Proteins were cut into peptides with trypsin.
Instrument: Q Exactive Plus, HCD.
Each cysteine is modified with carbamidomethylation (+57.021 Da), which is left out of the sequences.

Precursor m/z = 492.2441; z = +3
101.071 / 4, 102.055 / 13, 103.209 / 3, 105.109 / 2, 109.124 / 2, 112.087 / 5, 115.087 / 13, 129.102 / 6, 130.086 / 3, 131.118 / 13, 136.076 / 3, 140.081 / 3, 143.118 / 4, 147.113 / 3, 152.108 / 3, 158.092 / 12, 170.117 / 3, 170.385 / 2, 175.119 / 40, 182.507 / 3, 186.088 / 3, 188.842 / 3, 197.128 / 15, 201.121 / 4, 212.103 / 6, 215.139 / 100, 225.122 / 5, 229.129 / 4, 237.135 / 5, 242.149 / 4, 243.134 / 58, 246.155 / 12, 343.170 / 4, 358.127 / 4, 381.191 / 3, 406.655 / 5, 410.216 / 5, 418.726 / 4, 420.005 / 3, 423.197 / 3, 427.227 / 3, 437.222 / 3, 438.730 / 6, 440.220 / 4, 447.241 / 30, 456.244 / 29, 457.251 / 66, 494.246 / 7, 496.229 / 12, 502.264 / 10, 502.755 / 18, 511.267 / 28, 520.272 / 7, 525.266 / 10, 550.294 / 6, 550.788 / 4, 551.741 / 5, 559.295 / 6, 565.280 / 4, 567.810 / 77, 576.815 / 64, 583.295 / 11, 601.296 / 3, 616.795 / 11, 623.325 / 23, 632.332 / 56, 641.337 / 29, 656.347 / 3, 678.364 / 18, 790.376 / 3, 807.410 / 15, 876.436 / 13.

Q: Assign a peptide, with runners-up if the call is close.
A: LELQGPRGS(+79.97)PNAR (very high)

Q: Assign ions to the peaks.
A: 101.07 immonium Q, 102.06 immonium E, 112.09 immonium R-NH3, 158.09 y1-NH3, 175.12 y1, 186.09 int(QG), 212.10 int(PN), 215.14 a2, 225.12 b2-H2O, 229.13 y4^2+, 242.15 int(LQ), 243.13 b2, 246.16 y2, 343.17 y3-NH3, 418.73 y8-H3PO4^2+, 440.22 y4-NH3, 447.24 y9-H3PO4^2+, 457.25 y4, 496.23 y9^2+, 511.27 y10-H3PO4^2+, 551.74 y10-NH3^2+, 567.81 y11-H3PO4^2+, 583.30 y6-H3PO4, 616.80 y11^2+, 632.33 y12-H3PO4^2+

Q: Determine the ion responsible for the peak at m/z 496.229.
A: m/z: 496.229 | Ion: y9^2+ | Description: the last 9 residues (GPRGSPNAR), charge 2+

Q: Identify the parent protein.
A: Nucleolin (NCL, P19338), residues 555 to 567.

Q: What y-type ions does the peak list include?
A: y1, y2, y4, y9 and y11.